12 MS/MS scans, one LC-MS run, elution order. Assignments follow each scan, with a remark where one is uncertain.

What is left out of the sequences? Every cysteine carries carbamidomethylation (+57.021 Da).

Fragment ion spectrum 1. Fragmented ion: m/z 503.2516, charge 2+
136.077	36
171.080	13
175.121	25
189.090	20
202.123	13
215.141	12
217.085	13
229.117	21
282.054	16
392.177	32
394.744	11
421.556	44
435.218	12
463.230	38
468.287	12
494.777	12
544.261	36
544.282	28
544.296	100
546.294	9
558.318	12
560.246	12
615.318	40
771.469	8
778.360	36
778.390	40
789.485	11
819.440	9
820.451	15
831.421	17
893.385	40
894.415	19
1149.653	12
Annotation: -
Candidate peptides: no confident match
Neutral mass: 1004.489 Da

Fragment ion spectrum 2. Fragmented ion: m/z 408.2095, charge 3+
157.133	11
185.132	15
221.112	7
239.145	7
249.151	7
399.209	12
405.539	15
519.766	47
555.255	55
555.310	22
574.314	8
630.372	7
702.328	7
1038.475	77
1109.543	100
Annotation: -
Candidate peptides: unidentified
Neutral mass: 1221.607 Da

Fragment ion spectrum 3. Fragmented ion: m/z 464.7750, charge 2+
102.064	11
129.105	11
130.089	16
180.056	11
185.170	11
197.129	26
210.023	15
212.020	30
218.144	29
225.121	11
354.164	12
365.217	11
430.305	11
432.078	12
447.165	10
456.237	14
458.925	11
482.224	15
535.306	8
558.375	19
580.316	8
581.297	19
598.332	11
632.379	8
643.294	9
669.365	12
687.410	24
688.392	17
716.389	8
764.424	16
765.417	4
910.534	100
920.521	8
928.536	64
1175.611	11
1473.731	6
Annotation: -
Candidate peptides: no peptide assigned
Neutral mass: 927.535 Da

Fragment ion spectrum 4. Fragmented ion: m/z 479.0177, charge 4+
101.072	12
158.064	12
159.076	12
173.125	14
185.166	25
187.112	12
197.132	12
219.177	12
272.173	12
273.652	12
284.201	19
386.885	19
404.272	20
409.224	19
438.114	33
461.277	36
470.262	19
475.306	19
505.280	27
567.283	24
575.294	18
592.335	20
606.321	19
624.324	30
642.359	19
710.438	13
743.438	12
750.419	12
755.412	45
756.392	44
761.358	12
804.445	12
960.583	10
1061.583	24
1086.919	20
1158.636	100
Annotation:
  1158.636 y10
  624.324 b7-18
  185.166 a2
  1061.583 y9
  409.224 y3
  284.201 b3
  386.885 y10(3+)
  642.359 y5-17
  272.173 y2
  273.652 y4(2+)
Candidate peptides:
- VIAPSSSLPTSLTIHHPR (0.75)
Neutral mass: 1912.042 Da

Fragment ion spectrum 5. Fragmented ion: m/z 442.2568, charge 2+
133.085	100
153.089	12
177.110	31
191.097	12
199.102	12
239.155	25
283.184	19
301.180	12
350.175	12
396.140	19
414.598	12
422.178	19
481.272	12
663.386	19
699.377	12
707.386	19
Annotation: -
Candidate peptides: not identified
Neutral mass: 882.499 Da

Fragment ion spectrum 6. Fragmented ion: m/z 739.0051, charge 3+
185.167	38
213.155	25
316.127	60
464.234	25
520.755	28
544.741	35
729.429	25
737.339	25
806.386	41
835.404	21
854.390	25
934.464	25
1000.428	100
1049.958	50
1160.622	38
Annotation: -
Candidate peptides: unidentified
Neutral mass: 2213.993 Da

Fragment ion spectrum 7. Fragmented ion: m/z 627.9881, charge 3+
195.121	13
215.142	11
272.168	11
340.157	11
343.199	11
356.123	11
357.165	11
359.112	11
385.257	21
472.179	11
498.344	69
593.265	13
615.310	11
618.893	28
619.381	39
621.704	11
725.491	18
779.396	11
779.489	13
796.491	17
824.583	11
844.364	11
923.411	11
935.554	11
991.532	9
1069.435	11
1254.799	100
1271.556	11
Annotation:
  498.344 y4
  385.257 y3
  796.491 y7
  779.489 y7-17
  215.142 a2
  272.168 y2
  340.157 b3-18
  1069.435 b9-17
  1271.556 b11
Candidate peptides:
- EIDQDENIEANLILPR (0.90)
Protein: C2 domain-containing protein (T265_08582, A0A074ZD10) | Location: 176-191 | Organism: Opisthorchis viverrini | Neutral mass: 1880.942 Da

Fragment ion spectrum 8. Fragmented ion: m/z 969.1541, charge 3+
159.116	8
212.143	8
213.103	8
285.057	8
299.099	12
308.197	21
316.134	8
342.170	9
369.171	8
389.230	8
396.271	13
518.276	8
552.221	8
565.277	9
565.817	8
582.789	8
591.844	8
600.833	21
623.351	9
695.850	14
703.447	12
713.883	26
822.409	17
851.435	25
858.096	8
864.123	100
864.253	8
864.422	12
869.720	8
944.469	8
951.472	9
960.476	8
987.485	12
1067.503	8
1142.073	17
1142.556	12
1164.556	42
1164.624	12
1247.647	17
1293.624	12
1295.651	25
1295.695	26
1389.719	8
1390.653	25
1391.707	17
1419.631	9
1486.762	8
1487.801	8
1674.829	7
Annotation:
  1164.556 y10
  713.883 b13-18(2+)
  851.435 y7
  1295.651 y24(2+)
  1390.653 y12
  308.197 int(PPI)
  1142.073 y21(2+)
  695.850 y12(2+)
  1293.624 y11
  389.230 y3
  1067.503 y9
  316.134 b2
  518.276 y4
  582.789 y10(2+)
Candidate peptides:
- WEPPIPLGKPDVDAPEPTDYAVELEK (0.90)
Protein: P-type domain-containing protein (T265_03531, A0A074ZRA4) | Location: 136-161 | Organism: Opisthorchis viverrini | Neutral mass: 2904.440 Da

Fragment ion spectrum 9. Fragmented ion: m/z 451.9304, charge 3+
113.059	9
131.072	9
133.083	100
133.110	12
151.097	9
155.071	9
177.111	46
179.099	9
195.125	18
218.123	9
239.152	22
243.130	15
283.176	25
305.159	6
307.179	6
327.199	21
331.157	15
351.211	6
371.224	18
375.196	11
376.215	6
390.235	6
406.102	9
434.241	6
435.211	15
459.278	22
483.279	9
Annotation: -
Candidate peptides: unknown
Neutral mass: 1352.769 Da

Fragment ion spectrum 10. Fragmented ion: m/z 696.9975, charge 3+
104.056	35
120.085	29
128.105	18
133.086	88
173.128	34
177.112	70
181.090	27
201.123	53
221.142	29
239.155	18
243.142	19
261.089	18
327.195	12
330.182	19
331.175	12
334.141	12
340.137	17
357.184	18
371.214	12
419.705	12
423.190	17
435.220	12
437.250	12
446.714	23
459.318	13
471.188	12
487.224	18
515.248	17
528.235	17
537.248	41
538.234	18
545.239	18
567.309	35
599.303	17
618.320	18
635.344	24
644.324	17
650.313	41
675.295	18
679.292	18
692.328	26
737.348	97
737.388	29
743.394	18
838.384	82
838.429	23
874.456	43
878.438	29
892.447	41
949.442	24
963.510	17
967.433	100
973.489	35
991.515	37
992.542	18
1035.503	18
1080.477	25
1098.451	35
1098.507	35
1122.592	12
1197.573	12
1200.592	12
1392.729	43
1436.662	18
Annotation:
  967.433 y8
  737.348 y6
  838.384 y7
  201.123 b2
  650.313 y5
  892.447 b8
  991.515 b9
  973.489 b9-18
  173.128 a2
  1080.477 y9-18
  635.344 b6
  949.442 y8-18
  330.182 b3-18
  1436.662 y12-18
  963.510 a9
  423.190 y3
  1197.573 y10
  419.705 y7(2+)
  435.220 b4
Candidate peptides:
- VTFSSLQEVMETSLNM[+15.9949]EK (0.99)
Protein: Ferritin-like protein (X801_05009, A0A1S8WX80) | Location: 88-105 | Organism: Opisthorchis viverrini | Neutral mass: 2087.971 Da

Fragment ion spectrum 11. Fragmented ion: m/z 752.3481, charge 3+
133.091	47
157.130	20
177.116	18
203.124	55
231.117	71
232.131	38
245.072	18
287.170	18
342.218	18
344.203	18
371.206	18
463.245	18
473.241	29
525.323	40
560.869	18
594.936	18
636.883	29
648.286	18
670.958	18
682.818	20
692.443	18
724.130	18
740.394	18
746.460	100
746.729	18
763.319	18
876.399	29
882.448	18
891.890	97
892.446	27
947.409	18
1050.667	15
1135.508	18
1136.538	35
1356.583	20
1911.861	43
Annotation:
  891.890 y15(2+)
  231.117 b2
  203.124 a2
  1911.861 y16
  473.241 b4
  344.203 b3
  947.409 y16-18(2+)
  882.448 y7
Candidate peptides:
- MVLEPGWSWDGDWHVDLGR (0.60)
Neutral mass: 2254.022 Da

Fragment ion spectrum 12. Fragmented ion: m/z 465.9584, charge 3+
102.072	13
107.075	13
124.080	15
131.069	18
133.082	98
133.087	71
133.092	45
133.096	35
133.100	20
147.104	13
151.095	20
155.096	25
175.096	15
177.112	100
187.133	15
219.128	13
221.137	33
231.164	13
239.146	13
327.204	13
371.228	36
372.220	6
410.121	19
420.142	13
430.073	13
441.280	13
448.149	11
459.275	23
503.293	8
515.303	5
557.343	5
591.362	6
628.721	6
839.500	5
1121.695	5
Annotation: -
Candidate peptides: unknown
Neutral mass: 1394.853 Da

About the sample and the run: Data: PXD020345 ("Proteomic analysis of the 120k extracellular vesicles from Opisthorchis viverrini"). Derived from Opisthorchis viverrini. Vesicles from adult fluke culture medium purified by ultracentrifugation and an iodixanol gradient; trypsin shaving, sonication cargo release, Triton/SDS membrane solubilisation; in-gel digestion (5 slices); Eksigent nanoLC C18, TripleTOF 6600, positive mode, information-dependent acquisition. The sample: material: 120k extracellular vesicles from adult worm excretory/secretory products; medium: RPMI 1640 with 1% glucose; fraction: gel slice 1. Digestion enzyme: trypsin. These spectra were measured on TripleTOF 6600.